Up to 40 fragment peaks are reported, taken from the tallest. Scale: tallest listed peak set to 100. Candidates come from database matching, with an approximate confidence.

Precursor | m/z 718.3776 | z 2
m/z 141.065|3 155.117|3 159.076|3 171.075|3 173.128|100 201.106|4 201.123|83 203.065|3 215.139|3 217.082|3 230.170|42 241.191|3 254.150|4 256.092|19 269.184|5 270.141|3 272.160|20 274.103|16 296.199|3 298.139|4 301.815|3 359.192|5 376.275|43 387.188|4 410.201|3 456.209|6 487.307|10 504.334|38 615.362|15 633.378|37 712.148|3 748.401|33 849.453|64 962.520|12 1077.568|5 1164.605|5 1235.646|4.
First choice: SLASDITDEQK(tmt) (very strong)
Modified residues: a TMT 6/10/11-plex tag on K11 | Molecular formula: C57[13C]4H103N14[15N]O24 | Calculated monoisotopic mass: 1434.7405 Da | Intensity explained: 92% | Backbone bonds with an ion: 8 of 10 | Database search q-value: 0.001 | Species: Homo sapiens
Peaks accounted for:
a(2): 173.128
b(2): 201.123
y(5): 849.453
y(1): 376.275
intact tag: 230.170
y(2): 504.334
y(3): 633.378
y(4): 748.401
b(3): 272.160
int. ASD-H2O: 256.092
int. ASD: 274.103
y(3)-H2O: 615.362
y(2)-NH3: 487.307
b(5)-H2O: 456.209
y(8): 1164.605
b(4): 359.192
y(7): 1077.568
int. LASD: 387.188
b(3)-H2O: 254.150
y(9): 1235.646
int. TD: 217.082
int. IT: 215.139
int. AS: 159.076
int. AS-H2O: 141.065
int. SD: 203.065

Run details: The sample derives from Homo sapiens. Conditions of this sample: material: lysate mix of HEK293, K-562, HepG2 cells and placenta; method: kinobeads pull-down, TMT labelled. The protease here was trypsin.